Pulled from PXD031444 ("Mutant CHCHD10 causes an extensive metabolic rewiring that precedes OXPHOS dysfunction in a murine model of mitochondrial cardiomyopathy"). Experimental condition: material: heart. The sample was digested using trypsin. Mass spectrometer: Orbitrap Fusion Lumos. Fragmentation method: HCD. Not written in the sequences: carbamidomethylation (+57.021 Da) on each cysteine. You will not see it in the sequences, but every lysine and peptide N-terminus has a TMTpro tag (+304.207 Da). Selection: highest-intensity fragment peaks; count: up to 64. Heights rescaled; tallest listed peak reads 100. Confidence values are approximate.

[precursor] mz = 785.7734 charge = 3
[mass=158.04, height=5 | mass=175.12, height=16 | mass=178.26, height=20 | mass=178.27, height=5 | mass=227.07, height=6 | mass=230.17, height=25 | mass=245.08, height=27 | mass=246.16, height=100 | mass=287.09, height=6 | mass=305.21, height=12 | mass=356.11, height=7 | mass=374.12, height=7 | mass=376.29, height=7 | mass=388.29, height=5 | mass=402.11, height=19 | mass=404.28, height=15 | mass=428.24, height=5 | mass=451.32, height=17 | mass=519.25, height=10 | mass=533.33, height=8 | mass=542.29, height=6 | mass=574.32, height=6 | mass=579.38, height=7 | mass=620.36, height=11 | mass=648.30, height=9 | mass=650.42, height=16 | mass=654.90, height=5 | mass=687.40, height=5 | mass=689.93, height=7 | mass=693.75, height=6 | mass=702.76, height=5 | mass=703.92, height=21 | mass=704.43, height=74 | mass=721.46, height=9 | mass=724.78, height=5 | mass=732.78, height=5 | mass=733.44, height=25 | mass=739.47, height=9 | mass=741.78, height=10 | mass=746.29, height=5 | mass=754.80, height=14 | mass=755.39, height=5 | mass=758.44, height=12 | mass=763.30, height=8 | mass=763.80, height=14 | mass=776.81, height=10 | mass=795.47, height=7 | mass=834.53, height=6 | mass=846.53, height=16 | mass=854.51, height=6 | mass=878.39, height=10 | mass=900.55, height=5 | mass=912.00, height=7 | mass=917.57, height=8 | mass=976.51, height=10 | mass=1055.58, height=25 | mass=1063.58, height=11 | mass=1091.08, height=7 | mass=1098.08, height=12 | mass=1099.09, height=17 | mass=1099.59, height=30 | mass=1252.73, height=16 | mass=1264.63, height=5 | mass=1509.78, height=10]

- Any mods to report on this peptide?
  None to report.

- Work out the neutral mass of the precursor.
  Taking the proton mass 1.00728 off the m/z and then multiplying by 3 gives 2354.298 Da.

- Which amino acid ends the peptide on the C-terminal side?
  It is arginine (R).

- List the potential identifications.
  VESLIAQKTEESADAR
ID confidence: 0.99

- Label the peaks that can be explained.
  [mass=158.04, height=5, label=unknown | mass=175.12, height=16, label=y1 | mass=178.26, height=20, label=unknown | mass=178.27, height=5, label=unknown | mass=227.07, height=6, label=unknown | mass=230.17, height=25, label=unknown | mass=245.08, height=27, label=unknown | mass=246.16, height=100, label=y2 | mass=287.09, height=6, label=unknown | mass=305.21, height=12, label=whole tag | mass=356.11, height=7, label=unknown | mass=374.12, height=7, label=unknown | mass=376.29, height=7, label=a1 | mass=388.29, height=5, label=unknown | mass=402.11, height=19, label=unknown | mass=404.28, height=15, label=b1 | mass=428.24, height=5, label=unknown | mass=451.32, height=17, label=unknown | mass=519.25, height=10, label=y5 | mass=533.33, height=8, label=b2 | mass=542.29, height=6, label=unknown | mass=574.32, height=6, label=unknown | mass=579.38, height=7, label=unknown | mass=620.36, height=11, label=b3 | mass=648.30, height=9, label=y6 | mass=650.42, height=16, label=unknown | mass=654.90, height=5, label=unknown | mass=687.40, height=5, label=unknown | mass=689.93, height=7, label=unknown | mass=693.75, height=6, label=unknown | mass=702.76, height=5, label=unknown | mass=703.92, height=21, label=unknown | mass=704.43, height=74, label=unknown | mass=721.46, height=9, label=unknown | mass=724.78, height=5, label=unknown | mass=732.78, height=5, label=unknown | mass=733.44, height=25, label=b4 | mass=739.47, height=9, label=b8^2+ | mass=741.78, height=10, label=unknown | mass=746.29, height=5, label=unknown | mass=754.80, height=14, label=unknown | mass=755.39, height=5, label=y11^2+ | mass=758.44, height=12, label=unknown | mass=763.30, height=8, label=unknown | mass=763.80, height=14, label=unknown | mass=776.81, height=10, label=unknown | mass=795.47, height=7, label=unknown | mass=834.53, height=6, label=unknown | mass=846.53, height=16, label=b5 | mass=854.51, height=6, label=b10^2+ | mass=878.39, height=10, label=y8 | mass=900.55, height=5, label=unknown | mass=912.00, height=7, label=y14^2+ | mass=917.57, height=8, label=b6 | mass=976.51, height=10, label=y15^2+ | mass=1055.58, height=25, label=b14^2+ | mass=1063.58, height=11, label=unknown | mass=1091.08, height=7, label=unknown | mass=1098.08, height=12, label=unknown | mass=1099.09, height=17, label=unknown | mass=1099.59, height=30, label=unknown | mass=1252.73, height=16, label=unknown | mass=1264.63, height=5, label=unknown | mass=1509.78, height=10, label=y11]

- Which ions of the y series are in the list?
  y1, y2, y5, y6, y8, y11, y14 and y15.